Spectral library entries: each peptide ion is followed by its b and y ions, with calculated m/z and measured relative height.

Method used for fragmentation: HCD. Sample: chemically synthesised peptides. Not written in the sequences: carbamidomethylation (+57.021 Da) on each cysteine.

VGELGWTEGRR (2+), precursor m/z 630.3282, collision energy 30
157.0972 21 b2
175.1190 43 y1
286.1397 52 b3
388.2415 29 y3
399.2238 9 b4
402.7092 9 y6^2+
431.2199 17 y7^2+
456.2453 6 b5
487.7620 100 y8^2+
517.2841 3 y4
543.2723 7 b10^2+
552.2833 15 y9^2+
580.7940 31 y10^2+
618.3318 15 y5
642.3246 7 b6
804.4111 10 y6
861.4326 21 y7
872.4149 2 b8
974.5167 7 y8
1085.5375 28 b10
1103.5592 27 y9

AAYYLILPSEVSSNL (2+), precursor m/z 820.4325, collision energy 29
132.1019 3 y1
143.0815 2 b2
246.1448 16 y2
306.1448 39 b3
333.1768 5 y3
420.2089 8 y4
469.2082 36 b4
519.2773 6 y5
582.2922 84 b5
648.3199 2 y6
695.3763 66 b6
735.3519 1 y7
808.4603 20 b7
832.4047 100 y8
905.5131 2 b8
945.4888 50 y9
1058.5729 3 y10
1171.6569 2 y11

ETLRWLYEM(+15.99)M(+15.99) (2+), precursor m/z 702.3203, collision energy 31
166.0532 89 y1
231.0975 4 b2
313.0887 100 y2
442.1312 13 y3
481.7584 2 b7^2+
500.2827 26 b4
546.2797 4 b8^2+
605.1946 31 y4
686.3621 18 b5
799.4461 75 b6
904.3579 3 y6
962.5094 59 b7
1060.4591 4 y7
1091.5520 58 b8
1173.5431 4 y8
1238.5874 19 b9

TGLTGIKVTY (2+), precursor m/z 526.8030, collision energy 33
159.0764 54 b2
182.0812 100 y1
272.1605 44 b3
283.1288 35 y2
373.2082 22 b4
385.7422 2 b8^2+
391.2263 2 y7^2+
430.2296 11 b5
510.2922 37 y4
543.3137 15 b6
623.3763 11 y5
671.4086 6 b7
680.3978 43 y6
770.4771 29 b8
781.4454 77 y7
871.5247 19 b9
894.5295 8 y8
951.5510 10 y9

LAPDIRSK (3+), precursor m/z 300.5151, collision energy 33
147.1128 10 y1
185.1284 10 b2
234.1448 9 y2
252.1686 9 y4^2+
309.6821 4 y5^2+
358.2085 27 y6^2+
390.2459 17 y3
503.3300 94 y4
618.3569 100 y5
715.4097 5 y6

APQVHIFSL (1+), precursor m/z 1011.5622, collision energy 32
169.0972 2 b2
219.1339 3 y2
297.1557 14 b3
396.2242 26 b4
479.2864 2 y4
533.2831 100 b5
616.3453 34 y5
646.3671 85 b6
715.4138 7 y6
793.4355 25 b7
843.4723 2 y7
880.4676 10 b8
940.5251 5 y8

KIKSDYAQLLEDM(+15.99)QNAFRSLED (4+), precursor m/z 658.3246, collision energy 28
134.0448 86 y1
242.1863 10 b2
263.0874 19 y2
376.1714 5 y3
403.7240 14 b7^2+
467.7533 48 b8^2+
517.9290 19 b13^3+
524.2953 90 b9^2+
540.2595 10 y9^2+
572.3402 14 b5
580.8373 52 b10^2+
598.6295 14 b15^3+
619.3046 29 y5
622.3085 14 b16^3+
645.3586 33 b11^2+
702.8721 81 b12^2+
723.3650 19 b18^3+
752.3757 14 b19^3+
766.3730 100 y6
776.3898 38 b13^2+
806.4407 24 b7
833.0846 5 b21^3+
837.4101 76 y7
840.4191 24 b14^2+
897.4406 10 b15^2+
934.4993 24 b8
951.4531 48 y8
1047.5834 10 b9
1079.5116 10 y9
1160.6674 5 b10

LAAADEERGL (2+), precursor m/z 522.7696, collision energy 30
132.1019 15 y1
185.1284 66 b2
189.1234 2 y2
256.1656 26 b3
327.2027 5 b4
345.2245 3 y3
359.6719 2 y6^2+
395.1905 3 y7^2+
430.7090 8 y8^2+
442.2296 2 b5
466.2276 4 y9^2+
474.2671 10 y4
603.3097 17 y5
718.3366 49 y6
789.3737 47 y7
860.4108 100 y8
931.4479 33 y9